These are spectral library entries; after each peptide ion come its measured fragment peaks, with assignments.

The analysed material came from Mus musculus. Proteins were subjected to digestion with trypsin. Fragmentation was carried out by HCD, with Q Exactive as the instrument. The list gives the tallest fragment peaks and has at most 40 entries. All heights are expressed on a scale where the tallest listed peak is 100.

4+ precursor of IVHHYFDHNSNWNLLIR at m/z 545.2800
1) 159.09 : 87 [Imm-W]
2) 166.06 : 7
3) 170.06 : 9
4) 173.13 : 7
5) 175.12 : 50 [y1]
6) 185.16 : 33 [a2]
7) 199.18 : 15 [LL-CO internal]
8) 213.16 : 11 [b2]
9) 227.18 : 7 [LL internal]
10) 237.13 : 10 [VH internal]
11) 271.18 : 12 [y2-NH3]
12) 273.13 : 8 [HY-CO internal]
13) 275.13 : 12 [HH internal]
14) 284.10 : 9
15) 288.20 : 81 [y2]
16) 301.13 : 11 [HY internal]
17) 350.22 : 33 [b3]
18) 401.21 : 7
19) 401.29 : 100 [y3]
20) 459.28 : 8
21) 476.20 : 9
22) 502.56 : 8
23) 514.37 : 64 [y4]
24) 576.73 : 14
25) 582.27 : 15 [b9²⁺]
26) 611.39 : 20 [y5-NH3]
27) 615.29 : 17
28) 616.79 : 8 [b10-H2O²⁺]
29) 625.79 : 15 [b10²⁺]
30) 628.41 : 43 [y5]
31) 642.36 : 11
32) 650.33 : 8
33) 673.36 : 9
34) 673.80 : 16 [b11-H2O²⁺]
35) 682.81 : 52 [b11²⁺]
36) 761.85 : 10
37) 768.34 : 7
38) 775.85 : 11 [b12²⁺]
39) 832.87 : 13 [b13²⁺]
40) 912.44 : 9 [b7]
Match confidence: secure, 99%

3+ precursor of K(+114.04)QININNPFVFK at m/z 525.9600
1) 110.07 : 55
2) 120.08 : 100 [Imm-F]
3) 129.10 : 67 [y1-H2O]
4) 130.09 : 27 [y1-NH3]
5) 136.08 : 55
6) 141.10 : 18
7) 147.11 : 28 [y1]
8) 157.13 : 23
9) 173.13 : 9
10) 175.12 : 33
11) 199.18 : 46
12) 201.12 : 22
13) 215.14 : 10
14) 227.17 : 35
15) 232.14 : 29
16) 233.16 : 12
17) 245.13 : 21 [PF internal]
18) 261.16 : 10
19) 271.14 : 10
20) 294.18 : 32 [y2]
21) 319.69 : 8
22) 344.20 : 7 [PFV internal]
23) 359.18 : 36
24) 371.20 : 18 [b2]
25) 393.25 : 9 [y3]
26) 450.17 : 7
27) 476.21 : 8
28) 484.29 : 20 [b3]
29) 540.32 : 7 [y4]
30) 581.30 : 8 [b4-NH3]
31) 598.33 : 37 [b4]
32) 637.37 : 57 [y5]
33) 665.39 : 7
34) 711.42 : 11 [b5]
35) 717.35 : 7
36) 718.35 : 7
37) 731.76 : 8
38) 751.42 : 9 [y6]
39) 825.45 : 8 [b6]
40) 865.46 : 20 [y7]
Match confidence: secure, 99%